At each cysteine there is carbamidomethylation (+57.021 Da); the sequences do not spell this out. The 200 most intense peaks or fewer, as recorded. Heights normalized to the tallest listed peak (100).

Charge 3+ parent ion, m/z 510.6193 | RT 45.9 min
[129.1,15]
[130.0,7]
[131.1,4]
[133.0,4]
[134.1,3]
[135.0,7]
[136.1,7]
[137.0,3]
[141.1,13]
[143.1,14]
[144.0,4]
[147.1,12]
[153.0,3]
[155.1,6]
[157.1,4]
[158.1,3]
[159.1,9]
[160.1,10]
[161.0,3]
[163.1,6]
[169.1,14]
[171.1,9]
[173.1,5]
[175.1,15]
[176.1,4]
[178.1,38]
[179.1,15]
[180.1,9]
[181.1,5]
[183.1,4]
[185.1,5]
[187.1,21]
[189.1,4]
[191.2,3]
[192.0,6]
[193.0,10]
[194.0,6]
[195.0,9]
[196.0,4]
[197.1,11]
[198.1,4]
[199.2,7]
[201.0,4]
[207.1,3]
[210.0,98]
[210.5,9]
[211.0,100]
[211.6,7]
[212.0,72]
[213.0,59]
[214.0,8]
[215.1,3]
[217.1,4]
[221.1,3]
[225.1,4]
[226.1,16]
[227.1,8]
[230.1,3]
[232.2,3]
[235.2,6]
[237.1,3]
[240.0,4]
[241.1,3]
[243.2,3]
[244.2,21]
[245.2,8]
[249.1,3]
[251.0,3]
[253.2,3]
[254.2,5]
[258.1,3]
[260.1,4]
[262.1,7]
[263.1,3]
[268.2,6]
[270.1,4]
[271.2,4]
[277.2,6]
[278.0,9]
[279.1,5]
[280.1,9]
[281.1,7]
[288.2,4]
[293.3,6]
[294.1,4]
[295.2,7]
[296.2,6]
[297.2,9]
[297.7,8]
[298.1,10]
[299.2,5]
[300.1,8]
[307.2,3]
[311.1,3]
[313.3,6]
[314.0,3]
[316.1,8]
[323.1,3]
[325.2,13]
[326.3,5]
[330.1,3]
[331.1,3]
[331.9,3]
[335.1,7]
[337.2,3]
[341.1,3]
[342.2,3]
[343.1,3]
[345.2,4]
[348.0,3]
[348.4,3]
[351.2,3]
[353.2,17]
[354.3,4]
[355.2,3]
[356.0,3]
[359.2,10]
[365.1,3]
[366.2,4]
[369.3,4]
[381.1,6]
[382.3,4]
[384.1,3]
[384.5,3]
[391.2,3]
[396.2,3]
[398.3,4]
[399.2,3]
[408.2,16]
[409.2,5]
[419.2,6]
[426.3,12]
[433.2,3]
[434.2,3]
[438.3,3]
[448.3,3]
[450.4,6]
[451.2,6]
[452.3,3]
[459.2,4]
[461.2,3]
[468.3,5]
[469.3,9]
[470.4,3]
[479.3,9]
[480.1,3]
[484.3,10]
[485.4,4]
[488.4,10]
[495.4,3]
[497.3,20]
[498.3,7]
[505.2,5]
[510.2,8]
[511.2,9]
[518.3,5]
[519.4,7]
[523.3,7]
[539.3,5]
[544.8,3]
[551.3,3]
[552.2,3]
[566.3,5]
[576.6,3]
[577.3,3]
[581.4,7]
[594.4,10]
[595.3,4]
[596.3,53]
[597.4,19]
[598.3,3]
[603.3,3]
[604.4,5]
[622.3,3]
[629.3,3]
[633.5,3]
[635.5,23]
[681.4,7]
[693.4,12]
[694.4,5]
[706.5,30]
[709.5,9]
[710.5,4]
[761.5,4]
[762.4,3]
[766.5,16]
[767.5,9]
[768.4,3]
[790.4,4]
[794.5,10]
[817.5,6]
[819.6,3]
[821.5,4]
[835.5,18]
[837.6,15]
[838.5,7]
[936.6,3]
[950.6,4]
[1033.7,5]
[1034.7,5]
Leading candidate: APGASIPVAGLGASHPK
Confidence: very high
PTMs: none
Theoretical neutral mass: 1528.8362 Da
Error: -0.1 ppm
Matched intensity: 19%
Bonds covered: 12 of 16
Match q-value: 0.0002
Stretches of unproven order: A1-P2, S5-I6, A13-H15
Assigned peaks: 129.1 y1-H2O, 141.1 a2, 147.1 y1, 169.1 b2, 226.1 b3, 244.2 y2, 297.2 b4, 479.3 b6-H2O, 480.1 b6-H2O iso1, 497.3 b6, 498.3 b6 iso1, 539.3 y5, 594.4 b7, 595.3 b7 iso1, 596.3 y6, 597.4 y6 iso1, 693.4 b8, 694.4 b8 iso1, 709.5 y7, 710.5 y7 iso1, 766.5 y8, 767.5 y8 iso1, 821.5 b10, 837.6 y9, 838.5 y9 iso1, 936.6 y10

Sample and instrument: Digest: trypsin. Fragmented by HCD. Fragments were measured at unit resolution, so match them within 0.5 m/z.